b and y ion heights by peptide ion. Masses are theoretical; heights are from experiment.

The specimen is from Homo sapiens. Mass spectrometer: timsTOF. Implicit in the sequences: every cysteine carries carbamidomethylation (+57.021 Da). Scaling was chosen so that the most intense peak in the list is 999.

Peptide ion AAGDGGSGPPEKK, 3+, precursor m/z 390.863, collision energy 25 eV
	275.2078 768 y2
	299.6816 550 y5++
	372.1514 443 b5
	501.3031 272 y4
	512.7383 556 b12++
	598.3559 331 y5
	655.3774 999 y6

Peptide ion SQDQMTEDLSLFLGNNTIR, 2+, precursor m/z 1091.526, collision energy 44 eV
	288.2030 692 y2
	459.1834 307 b4
	503.2936 333 y4
	590.2239 210 b5
	617.3365 384 y5
	674.3580 999 y6
	691.2715 323 b6
	787.4421 497 y7
	820.3141 179 b7
	934.5105 174 y8
	935.3411 200 b8
	1047.5946 451 y9
	1048.4252 405 b9
	1134.6266 287 y10
	1135.4572 364 b10
	1247.7107 205 y11
	1248.5413 236 b11
	1362.7375 312 y12
	1395.6096 225 b12
	1491.7802 169 y13
	1508.6937 225 b13
	1592.8279 292 y14

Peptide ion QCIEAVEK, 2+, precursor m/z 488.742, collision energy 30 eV
	276.1554 744 y2
	289.0965 331 b2
	375.2238 770 y3
	446.2609 604 y4
	531.2231 388 b4
	575.3035 687 y5
	602.2603 420 b5
	688.3876 999 y6
	830.3713 414 b7
	848.4182 255 y7

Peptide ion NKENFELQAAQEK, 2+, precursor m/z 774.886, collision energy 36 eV
	243.1452 906 b2
	372.1878 999 b3
	404.2140 914 y3
	475.2511 440 y4
	546.2882 457 y5
	633.2991 610 b5
	674.3468 500 y6
	762.3417 356 b6
	787.4308 474 y7
	875.4258 262 b7
	916.4734 669 y8
	1003.4843 457 b8
	1063.5419 372 y9
	1074.5215 500 b9
	1177.5848 550 y10
	1273.6172 525 b11
	1306.6273 381 y11
	1402.6598 398 b12

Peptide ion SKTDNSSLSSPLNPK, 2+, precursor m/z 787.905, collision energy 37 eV
	244.1656 999 y2
	358.2085 990 y3
	432.2089 287 b4
	546.2518 518 b5
	568.3453 361 y5
	655.3774 481 y6
	742.4094 768 y7
	833.4000 879 b8
	920.4319 435 b9
	942.5255 675 y9
	1007.4640 555 b10
	1029.5575 342 y10
	1331.6438 342 b13
	1359.6750 601 y13

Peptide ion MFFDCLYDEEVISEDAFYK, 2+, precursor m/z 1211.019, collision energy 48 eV
	310.1761 999 y2
	457.2445 312 y3
	643.3086 484 y5
	701.2422 414 b5
	772.3512 195 y6
	814.3262 515 b6
	972.4673 273 y8
	1071.5356 476 y9
	1092.4165 359 b8
	1329.6208 554 y11
	1449.5701 289 b11

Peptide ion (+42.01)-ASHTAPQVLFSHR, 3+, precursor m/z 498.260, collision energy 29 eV
	273.6428 280 y4++
	304.1454 378 b6++
	312.1779 302 y2
	330.1848 372 y5++
	338.1459 219 b3
	368.1747 488 b7++
	379.7190 77 y6++
	399.2099 676 y3
	417.7089 280 b8++
	439.1936 131 b4
	492.2747 293 y8++
	510.2307 382 b5
	527.7933 345 y9++
	546.2783 999 y4
	607.2834 151 b6
	646.8466 168 y11++
	659.3624 645 y5
	690.3625 135 y12++
	735.3420 356 b7
	758.4308 212 y6
	834.4105 695 b8
	886.4894 413 y7
	947.4945 245 b9
	983.5421 63 y8
	1054.5792 127 y9